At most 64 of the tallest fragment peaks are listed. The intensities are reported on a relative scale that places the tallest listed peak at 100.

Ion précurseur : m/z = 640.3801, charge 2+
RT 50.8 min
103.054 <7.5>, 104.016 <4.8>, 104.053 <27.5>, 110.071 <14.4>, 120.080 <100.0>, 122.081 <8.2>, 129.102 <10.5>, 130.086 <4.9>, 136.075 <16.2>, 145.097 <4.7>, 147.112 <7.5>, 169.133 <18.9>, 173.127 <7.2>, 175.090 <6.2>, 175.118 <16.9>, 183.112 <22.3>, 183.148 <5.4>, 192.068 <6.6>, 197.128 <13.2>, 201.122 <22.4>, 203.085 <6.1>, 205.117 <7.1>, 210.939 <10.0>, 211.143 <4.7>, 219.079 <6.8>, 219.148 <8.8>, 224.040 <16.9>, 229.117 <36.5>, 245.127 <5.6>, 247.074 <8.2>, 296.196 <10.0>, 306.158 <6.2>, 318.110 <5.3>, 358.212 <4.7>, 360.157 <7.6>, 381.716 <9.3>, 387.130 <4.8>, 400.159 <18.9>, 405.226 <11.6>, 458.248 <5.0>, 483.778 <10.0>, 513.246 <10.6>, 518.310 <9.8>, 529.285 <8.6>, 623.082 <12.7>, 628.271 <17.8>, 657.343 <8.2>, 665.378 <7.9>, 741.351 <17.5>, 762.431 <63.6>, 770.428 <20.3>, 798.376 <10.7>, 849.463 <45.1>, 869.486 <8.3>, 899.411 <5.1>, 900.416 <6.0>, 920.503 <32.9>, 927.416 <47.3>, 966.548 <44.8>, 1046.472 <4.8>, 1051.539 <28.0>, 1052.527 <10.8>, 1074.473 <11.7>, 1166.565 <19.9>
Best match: VTLPVLQAPWR
Match confidence: near certain, 99%
Alternatives: -
Elemental formula: C61H98N16O14
Monoisotopic mass: 1278.7448 Da
Bond coverage: 7 of 10
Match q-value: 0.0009
Observed mass: 1278.746 Da
Assignments:
103.054 <7.5> [unknown], 104.016 <4.8> [unknown], 104.053 <27.5> [unknown], 110.071 <14.4> [unknown], 120.080 <100.0> [unknown], 122.081 <8.2> [unknown], 129.102 <10.5> [unknown], 130.086 <4.9> [unknown], 136.075 <16.2> [unknown], 145.097 <4.7> [unknown], 147.112 <7.5> [unknown], 169.133 <18.9> [unknown], 173.127 <7.2> [a2], 175.090 <6.2> [unknown], 175.118 <16.9> [y1], 183.112 <22.3> [b2-H2O], 183.148 <5.4> [unknown], 192.068 <6.6> [unknown], 197.128 <13.2> [unknown], 201.122 <22.4> [b2], 203.085 <6.1> [unknown], 205.117 <7.1> [unknown], 210.939 <10.0> [unknown], 211.143 <4.7> [unknown], 219.079 <6.8> [unknown], 219.148 <8.8> [unknown], 224.040 <16.9> [unknown], 229.117 <36.5> [unknown], 245.127 <5.6> [unknown], 247.074 <8.2> [unknown], 296.196 <10.0> [b3-H2O], 306.158 <6.2> [unknown], 318.110 <5.3> [unknown], 358.212 <4.7> [unknown], 360.157 <7.6> [unknown], 381.716 <9.3> [unknown], 387.130 <4.8> [unknown], 400.159 <18.9> [unknown], 405.226 <11.6> [unknown], 458.248 <5.0> [y3], 483.778 <10.0> [y8++], 513.246 <10.6> [unknown], 518.310 <9.8> [unknown], 529.285 <8.6> [y4], 623.082 <12.7> [unknown], 628.271 <17.8> [unknown], 657.343 <8.2> [y5], 665.378 <7.9> [unknown], 741.351 <17.5> [unknown], 762.431 <63.6> [unknown], 770.428 <20.3> [y6], 798.376 <10.7> [unknown], 849.463 <45.1> [unknown], 869.486 <8.3> [unknown], 899.411 <5.1> [unknown], 900.416 <6.0> [unknown], 920.503 <32.9> [unknown], 927.416 <47.3> [unknown], 966.548 <44.8> [y8], 1046.472 <4.8> [unknown], 1051.539 <28.0> [unknown], 1052.527 <10.8> [unknown], 1074.473 <11.7> [unknown], 1166.565 <19.9> [unknown]
Probable second peptide in the scan: IDMASPFIVMR (2+), giving 229.12 [b2], 306.16 [y2], 360.16 [b3], 405.23 [y3], 518.31 [y4], 665.38 [y5], 762.43 [y6], 849.46 [y7], 920.50 [y8], 1051.54 [y9], 1166.57 [y10]

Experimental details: The protease here was trypsin. Analysis was carried out on Q Exactive HF.